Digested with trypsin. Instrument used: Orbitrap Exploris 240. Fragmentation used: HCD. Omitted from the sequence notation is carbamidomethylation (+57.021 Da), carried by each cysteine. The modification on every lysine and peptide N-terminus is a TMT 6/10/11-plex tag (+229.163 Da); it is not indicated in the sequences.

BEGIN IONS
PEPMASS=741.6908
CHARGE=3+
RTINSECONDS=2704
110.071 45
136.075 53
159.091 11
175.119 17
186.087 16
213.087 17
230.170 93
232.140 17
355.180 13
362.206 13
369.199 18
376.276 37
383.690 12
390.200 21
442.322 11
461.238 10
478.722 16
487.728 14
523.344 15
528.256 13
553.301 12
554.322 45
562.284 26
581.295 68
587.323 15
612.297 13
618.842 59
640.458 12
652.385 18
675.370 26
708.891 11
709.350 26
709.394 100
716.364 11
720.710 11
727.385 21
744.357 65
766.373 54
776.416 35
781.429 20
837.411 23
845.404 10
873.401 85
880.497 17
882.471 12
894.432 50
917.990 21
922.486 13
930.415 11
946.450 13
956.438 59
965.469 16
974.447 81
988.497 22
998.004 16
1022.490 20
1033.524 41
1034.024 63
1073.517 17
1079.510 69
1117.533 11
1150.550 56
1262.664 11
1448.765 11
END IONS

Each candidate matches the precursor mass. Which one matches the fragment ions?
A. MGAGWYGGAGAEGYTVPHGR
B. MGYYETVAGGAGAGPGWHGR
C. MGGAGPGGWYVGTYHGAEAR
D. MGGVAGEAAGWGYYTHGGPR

B, which is MGYYETVAGGAGAGPGWHGR. Matched ions (b and y): 3 for A, 19 for B, 2 for C and 1 for D.

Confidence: firm, 99%
Fragment assignments: 110.071: imm. H; 136.075: imm. Y; 159.091: imm. W; 175.119: y1+; 186.087: internal-AGG; 230.170: whole tag; 232.140: y2+; 355.180: y6++; 369.199: y3+; 383.690: y7++; 553.301: a3+; 581.295: b3+; 612.297: y5+; 709.350: y6+; 716.364: a4+; 744.357: b4+; 766.373: y7+; 837.411: y8+; 845.404: a5+; 873.401: b5+; 894.432: y9+; 946.450: a6+; 956.438: b6-H2O+; 965.469: y10+; 974.447: b6+; 1022.490: y11+; 1073.517: b7+; 1079.510: y12+; 1150.550: y13+
Likely also present: CATITPDEARVEEFK (3+, m/z 742.06): 376.276: y1+; 461.238: b2+; 523.344: y2+; 562.284: b3+; 652.385: y3+; 675.370: b4+; 776.416: b5+; 781.429: y4+; 880.497: y5+; 988.497: b7+; 1117.533: b8+; 1448.765: y10+